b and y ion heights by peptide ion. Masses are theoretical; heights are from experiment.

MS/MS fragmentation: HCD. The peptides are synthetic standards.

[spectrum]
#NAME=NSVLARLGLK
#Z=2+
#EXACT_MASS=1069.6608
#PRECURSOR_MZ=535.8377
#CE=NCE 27
m/z height Ion
147.113 18.0 y1
202.082 31.7 b2
260.197 4.7 y2
301.151 44.9 b3
317.218 5.0 y3
385.766 5.1 y7^2
406.243 1.4 b8^2
414.235 6.6 b4
430.302 5.4 y4
435.300 31.9 y8^2
478.816 30.0 y9^2
485.272 1.8 b5
586.404 10.1 y5
641.373 4.5 b6
657.441 43.3 y6
754.457 4.9 b7
770.525 100.0 y7
811.478 7.5 b8
869.593 36.5 y8
924.562 21.6 b9
956.625 3.6 y9

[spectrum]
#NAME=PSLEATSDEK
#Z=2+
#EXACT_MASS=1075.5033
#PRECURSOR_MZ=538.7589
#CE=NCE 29
m/z height Ion
147.113 12.2 y1
185.092 54.8 b2
276.155 38.5 y2
298.176 14.3 b3
391.182 5.6 y3
427.219 21.0 b4
446.717 2.3 y8^2
478.214 13.6 y4
490.233 0.3 y9^2
498.256 9.2 b5
579.262 24.2 y5
599.304 3.5 b6
650.299 49.2 y6
779.342 61.2 y7
801.362 19.1 b8
892.426 72.6 y8
930.405 2.5 b9
979.458 100.0 y9

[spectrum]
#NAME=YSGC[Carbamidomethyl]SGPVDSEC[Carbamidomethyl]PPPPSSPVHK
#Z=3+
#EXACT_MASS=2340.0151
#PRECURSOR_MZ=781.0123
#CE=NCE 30
m/z height Ion
147.113 8.0 y1
251.103 9.3 b2
284.166 11.5 y5^2
284.172 11.5 y2
376.208 5.2 y7^2
424.735 37.5 y8^2
468.155 5.9 b4
473.261 44.0 y9^2
480.293 11.7 y4
521.788 100.0 y10^2
555.187 2.9 b5
601.803 6.3 y11^2
612.208 6.7 b6
751.410 30.1 y7
808.329 14.6 b8
848.462 63.4 y8
893.925 3.0 y17^2
923.356 11.0 b9
937.441 4.8 y18^2
945.515 60.8 y9
1010.388 6.4 b10
1042.568 51.4 y10
1045.967 3.2 y20^2
1089.483 28.6 y21^2
1139.431 9.2 b11
1202.599 5.8 y11
1299.462 11.6 b12

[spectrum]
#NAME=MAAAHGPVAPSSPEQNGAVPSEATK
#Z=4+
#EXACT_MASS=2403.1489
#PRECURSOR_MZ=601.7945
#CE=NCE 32
m/z height Ion
147.113 4.3 y1
203.085 3.5 b2
248.160 2.4 y2
316.666 25.2 y6^2
319.198 7.2 y3
366.200 3.5 y7^2
368.184 2.9 b8^2
403.703 2.0 b9^2
448.240 3.1 y4
482.218 7.7 b5
535.272 8.9 y5
539.240 7.4 b6
632.325 100.0 y6
652.309 1.5 b14^2
707.844 1.3 y14^2
731.393 15.1 y7
735.361 14.4 b8
801.870 3.4 b17^2
806.398 40.7 b9
837.389 2.2 b18^2
859.452 6.5 y9
903.451 3.1 b10
973.495 2.9 y10
1077.515 3.0 b12

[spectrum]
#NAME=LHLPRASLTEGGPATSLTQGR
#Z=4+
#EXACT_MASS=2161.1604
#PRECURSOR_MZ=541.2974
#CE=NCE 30
m/z height Ion
175.119 6.5 y1
231.127 2.3 y4^2
232.140 7.7 y2
251.150 34.5 b2
287.669 3.3 y5^2
360.199 18.0 y3
364.234 18.5 b3
381.709 4.3 y7^2
392.556 2.1 b11^3
417.227 2.2 y8^2
443.914 7.9 b13^3
461.247 81.5 y4
501.276 8.3 b15^3
559.819 6.7 b10^2
574.331 33.8 y5
588.330 9.7 b11^2
616.841 100.0 b12^2
644.350 4.2 b19^3
661.363 32.6 y6
663.357 5.1 b20^3
665.367 7.9 b13^2
700.886 24.9 b14^2
751.410 4.5 b15^2
762.410 25.1 y7
833.448 4.7 y8
1232.675 4.9 b12

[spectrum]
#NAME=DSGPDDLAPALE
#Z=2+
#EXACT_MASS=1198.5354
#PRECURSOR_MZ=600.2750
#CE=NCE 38
m/z height Ion
148.060 100.0 y1
203.066 2.7 b2
261.145 43.2 y2
332.182 1.8 y3
357.140 5.7 b4
429.234 22.2 y4
472.167 8.8 b5
500.271 3.3 y5
587.194 5.9 b6
700.278 7.4 b7
771.316 16.4 b8
868.368 2.6 b9

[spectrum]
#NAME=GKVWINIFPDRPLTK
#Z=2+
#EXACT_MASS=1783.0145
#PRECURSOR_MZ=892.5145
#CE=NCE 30
m/z height Ion
147.113 31.2 y1
186.124 100.0 b2
285.192 49.1 b3
458.297 17.4 y4
471.271 37.6 b4
584.355 14.0 b5
614.398 38.5 y5
698.398 18.0 b6
826.478 85.7 y7

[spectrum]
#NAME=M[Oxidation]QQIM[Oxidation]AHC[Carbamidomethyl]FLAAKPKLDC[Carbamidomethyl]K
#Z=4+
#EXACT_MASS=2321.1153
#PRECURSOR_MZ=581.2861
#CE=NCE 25
m/z height Ion
147.113 49.0 y1
276.101 38.0 b2
307.143 100.0 y2
380.705 38.0 y6^2
517.244 19.9 b4
602.633 40.6 y15^3
640.328 61.8 y16^3
672.667 67.9 b17^3
682.301 20.0 b11^2
683.014 82.3 y17^3
725.701 24.9 y18^3
725.881 91.9 y12^2
760.402 57.9 y6
829.929 19.6 y14^2
903.447 27.4 y15^2

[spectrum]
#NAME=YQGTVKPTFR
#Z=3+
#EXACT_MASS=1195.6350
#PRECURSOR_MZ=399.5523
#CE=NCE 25
m/z height Ion
175.119 4.0 y1
260.648 21.5 y4^2
292.129 19.3 b2
322.187 2.1 y2
324.695 9.7 y5^2
349.151 1.5 b3
374.229 3.2 y6^2
387.711 0.1 b7^2
423.235 5.6 y3
424.753 4.8 y7^2
438.235 0.1 b8^2
450.198 2.0 b4
453.264 100.0 y8^2
511.769 0.5 b9^2
517.293 27.0 y9^2
520.288 65.8 y4
549.267 0.7 b5
648.383 7.9 y5
677.362 0.2 b6
747.451 2.4 y6
848.499 0.5 y7
905.520 0.2 y8

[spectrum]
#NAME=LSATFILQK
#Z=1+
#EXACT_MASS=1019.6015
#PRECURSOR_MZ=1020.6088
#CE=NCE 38
m/z height Ion
147.113 67.9 y1
201.123 79.1 b2
272.160 46.4 b3
275.171 100.0 y2
373.208 88.2 b4
388.255 62.1 y3
520.277 77.0 b5

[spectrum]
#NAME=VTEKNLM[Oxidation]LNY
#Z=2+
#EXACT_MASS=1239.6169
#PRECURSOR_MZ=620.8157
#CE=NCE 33
m/z height Ion
182.081 75.0 y1
201.123 100.0 b2
296.124 68.9 y2
330.166 6.1 b3
343.198 9.1 b6^2
409.208 9.6 y3
416.715 49.1 b7^2
458.261 15.8 b4
530.279 3.1 b9^2
556.244 6.7 y4
572.304 35.3 b5
685.388 85.8 b6
832.423 93.7 b7
911.466 14.1 y7
945.507 26.8 b8
1040.508 18.1 y8
1059.550 9.6 b9
1141.556 13.3 y9

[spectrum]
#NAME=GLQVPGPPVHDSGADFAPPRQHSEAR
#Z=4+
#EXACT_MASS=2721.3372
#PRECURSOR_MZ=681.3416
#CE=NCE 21
m/z height Ion
171.113 2.3 b2
246.156 0.5 y2
295.155 0.6 y7^3
299.171 27.2 b3
398.240 13.3 b4
495.293 0.6 b5
539.281 0.8 y9^2
648.334 1.1 y11^2
724.351 3.4 y20^3
743.358 3.1 y21^3
775.709 100.0 y22^3
808.732 10.8 y23^3
813.393 1.4 y15^2
870.906 0.7 y16^2

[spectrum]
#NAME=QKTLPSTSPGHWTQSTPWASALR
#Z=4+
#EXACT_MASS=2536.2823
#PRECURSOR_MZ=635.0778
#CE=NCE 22
m/z height Ion
175.119 1.2 y1
259.158 1.0 y5^2
288.203 1.2 y2
359.240 2.2 y3
400.724 100.0 y7^2
422.232 4.5 b8^2
446.272 15.1 y4
451.248 3.1 y8^2
499.269 0.9 b10^2
517.309 21.2 y5
533.267 1.2 y14^3
565.618 1.8 y15^3
612.308 2.6 b17^3
657.322 2.0 y18^3
674.334 1.4 b18^3
698.013 2.5 b19^3
702.357 3.2 y12^2
703.389 10.1 y6
711.362 5.2 b13^2
775.392 9.6 b14^2
799.397 2.8 y14^2
800.441 49.9 y7
818.908 7.8 b15^2
843.457 4.0 b8
847.924 8.3 y15^2
869.431 33.4 b16^2